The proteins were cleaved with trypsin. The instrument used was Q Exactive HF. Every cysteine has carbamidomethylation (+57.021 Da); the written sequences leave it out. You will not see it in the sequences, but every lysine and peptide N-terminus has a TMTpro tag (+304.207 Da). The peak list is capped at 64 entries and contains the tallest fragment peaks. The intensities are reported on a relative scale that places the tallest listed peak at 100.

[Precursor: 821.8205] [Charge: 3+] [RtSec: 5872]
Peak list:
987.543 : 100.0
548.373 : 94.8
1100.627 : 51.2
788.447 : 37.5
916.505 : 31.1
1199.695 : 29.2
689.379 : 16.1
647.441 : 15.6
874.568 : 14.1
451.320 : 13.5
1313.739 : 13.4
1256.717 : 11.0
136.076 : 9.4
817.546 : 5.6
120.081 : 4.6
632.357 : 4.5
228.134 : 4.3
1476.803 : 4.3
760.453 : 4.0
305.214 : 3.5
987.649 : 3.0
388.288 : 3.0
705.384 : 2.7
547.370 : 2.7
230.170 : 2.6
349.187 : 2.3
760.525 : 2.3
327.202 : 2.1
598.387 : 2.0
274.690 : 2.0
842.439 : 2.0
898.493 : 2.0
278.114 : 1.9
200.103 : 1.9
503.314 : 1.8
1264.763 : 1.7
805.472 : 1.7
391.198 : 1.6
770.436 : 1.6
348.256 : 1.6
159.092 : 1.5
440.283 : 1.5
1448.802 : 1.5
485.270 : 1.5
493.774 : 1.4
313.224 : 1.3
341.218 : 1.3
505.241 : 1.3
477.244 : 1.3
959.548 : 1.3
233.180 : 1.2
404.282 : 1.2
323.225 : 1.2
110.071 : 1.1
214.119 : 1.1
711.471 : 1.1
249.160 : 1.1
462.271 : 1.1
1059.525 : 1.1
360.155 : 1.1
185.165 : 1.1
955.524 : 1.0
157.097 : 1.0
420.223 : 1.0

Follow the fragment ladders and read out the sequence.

In neutral form, the 3+ precursor at m/z 821.8205 has a mass of 2462.440 Da.

y ions, from the C-terminus, starting at water plus a proton (19.018):
y1 451.320: +432.302 = K(+304.21)
y2 548.373: +97.053 = P
y3 647.441: +99.068 = V
y4 760.525: +113.084 = L/I
y5 817.546: +57.021 = G
y6 874.568: +57.022 = G
y7 987.649: +113.081 = L/I
y? 1264.763: +277.114 = possibly N + Y (order not shown)
Subtract the last y ion from the whole peptide (MH+): 1198.68 = unidentified residues

In the b series, reading runs from the N-terminus and begins at a proton (1.007):
b2 503.314: +502.307 = possibly P + T, after taking off the terminal +304.21 (order not shown)
b3 632.357: +129.043 = E
b4 689.379: +57.022 = G
b5 788.447: +99.068 = V
b6 916.505: +128.058 = Q
b7 987.543: +71.038 = A
b8 1100.627: +113.084 = L/I
b9 1199.695: +99.068 = V
b10 1256.717: +57.022 = G
b11 1313.739: +57.022 = G
b12 1476.803: +163.064 = Y

The steps fix [502.307 Da]EGVQALVGGYLGGLVPK, where a mass stands for residues that they leave open. Leu and Ile weigh the same, so both are written L.

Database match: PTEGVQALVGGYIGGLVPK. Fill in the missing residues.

(tmtpro)-PT weighs 502.308, for the gap of 502.307.
The peptide's calculated mass is 2462.439 Da.

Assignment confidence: near certain
Marked peaks: y1 = 451.32 | y2 = 548.37 | y2^2 = 274.69 | y3 = 647.44 | y4 = 760.53 | y5 = 817.55 | y6 = 874.57 | y7 = 987.65 | y10 = 1264.76 | b2 = 503.31 | b3 = 632.36 | b4 = 689.38 | b5 = 788.45 | b6 = 916.51 | b7 = 987.54 | b8 = 1100.63 | b9 = 1199.70 | b10 = 1256.72 | b11 = 1313.74 | b12 = 1476.80 | b5-H2O = 770.44 | b6-H2O = 898.49 | a5 = 760.45 | a7 = 959.55 | a12 = 1448.80 | internal GV = 157.10 | internal QA = 200.10 | internal VGG = 214.12 | internal VQ = 228.13 | internal GGY = 278.11 | internal LVGG = 327.20 | internal ALVG = 341.22 | internal GGYI = 391.20 | imm Y = 136.08 | cleaved tag = 305.21